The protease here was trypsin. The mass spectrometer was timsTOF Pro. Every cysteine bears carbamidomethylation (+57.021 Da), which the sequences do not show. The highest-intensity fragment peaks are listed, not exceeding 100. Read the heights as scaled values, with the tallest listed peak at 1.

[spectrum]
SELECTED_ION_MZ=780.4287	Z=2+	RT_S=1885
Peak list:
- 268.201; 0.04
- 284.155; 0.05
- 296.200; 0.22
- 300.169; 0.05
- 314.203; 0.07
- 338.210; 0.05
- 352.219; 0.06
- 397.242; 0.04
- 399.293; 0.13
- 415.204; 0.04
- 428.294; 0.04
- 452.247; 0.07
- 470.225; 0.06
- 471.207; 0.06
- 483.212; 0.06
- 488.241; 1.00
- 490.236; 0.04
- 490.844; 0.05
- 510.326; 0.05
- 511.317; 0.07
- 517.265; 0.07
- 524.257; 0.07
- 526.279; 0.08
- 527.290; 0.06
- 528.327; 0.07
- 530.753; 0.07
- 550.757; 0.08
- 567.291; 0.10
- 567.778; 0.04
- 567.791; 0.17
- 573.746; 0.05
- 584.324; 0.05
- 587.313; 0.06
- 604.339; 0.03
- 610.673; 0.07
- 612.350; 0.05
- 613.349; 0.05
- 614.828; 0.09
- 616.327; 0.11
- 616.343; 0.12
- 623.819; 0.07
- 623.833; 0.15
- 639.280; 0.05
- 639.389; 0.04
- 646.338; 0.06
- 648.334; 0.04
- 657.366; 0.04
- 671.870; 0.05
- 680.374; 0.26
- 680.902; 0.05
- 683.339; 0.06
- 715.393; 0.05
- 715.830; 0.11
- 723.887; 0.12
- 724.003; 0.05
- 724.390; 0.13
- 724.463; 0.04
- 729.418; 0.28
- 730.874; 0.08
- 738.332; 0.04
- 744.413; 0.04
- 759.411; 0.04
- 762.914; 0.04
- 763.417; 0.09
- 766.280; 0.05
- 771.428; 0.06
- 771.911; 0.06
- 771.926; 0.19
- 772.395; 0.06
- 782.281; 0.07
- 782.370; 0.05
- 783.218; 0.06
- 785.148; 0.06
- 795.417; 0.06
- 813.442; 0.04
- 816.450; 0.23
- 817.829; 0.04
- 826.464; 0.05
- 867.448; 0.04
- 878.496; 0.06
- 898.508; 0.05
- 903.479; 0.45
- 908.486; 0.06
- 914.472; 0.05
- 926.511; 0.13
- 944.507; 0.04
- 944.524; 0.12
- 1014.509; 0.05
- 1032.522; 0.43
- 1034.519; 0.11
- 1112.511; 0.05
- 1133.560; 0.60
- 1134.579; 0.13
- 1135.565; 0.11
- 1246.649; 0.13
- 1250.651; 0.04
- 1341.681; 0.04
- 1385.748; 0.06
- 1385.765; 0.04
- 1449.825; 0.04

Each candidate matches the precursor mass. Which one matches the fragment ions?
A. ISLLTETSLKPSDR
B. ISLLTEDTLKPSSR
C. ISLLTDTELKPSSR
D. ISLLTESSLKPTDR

D

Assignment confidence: secure, 99%
Identified fragments:
296.200 b_3-H2O
314.203 b_3
452.247 y_8 2+
470.225 y_4-H2O
471.207 y_4-NH3
488.241 y_4
510.326 b_5-H2O
528.327 b_5
567.291 y_10 2+
614.828 y_11-H2O 2+
616.343 y_5
623.833 y_11 2+
657.366 b_6
671.870 y_12-NH3 2+
680.374 y_12 2+
723.887 y_13 2+
724.390 y_13 2+ 13C
729.418 y_6
744.413 b_7
771.428 parent-H2O 2+
771.926 parent-NH3 2+
813.442 b_8-H2O
816.450 y_7
903.479 y_8
926.511 b_9-H2O
944.524 b_9
1014.509 y_9-H2O
1032.522 y_9
1133.560 y_10
1246.649 y_11
1385.748 b_13